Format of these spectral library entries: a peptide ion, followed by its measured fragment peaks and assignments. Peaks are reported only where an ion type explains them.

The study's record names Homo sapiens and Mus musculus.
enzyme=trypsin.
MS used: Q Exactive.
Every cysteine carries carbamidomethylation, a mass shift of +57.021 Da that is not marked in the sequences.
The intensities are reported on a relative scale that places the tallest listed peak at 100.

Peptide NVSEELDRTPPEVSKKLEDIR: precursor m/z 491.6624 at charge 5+
175.119	15	y(1)
186.123	74	a(2)
189.086	40	internal-SE-CO
214.117	17	b(2)
217.081	27	internal-SE
288.202	100	y(2)
494.789	15	y(8)++
544.326	19	y(9)++
608.842	15	y(10)++
632.685	16	y(16)+++
645.357	16	y(5)
657.373	31	y(11)++
675.701	42	y(17)+++
705.901	10	y(12)++
773.452	16	y(6)
Estimated confidence: 0.99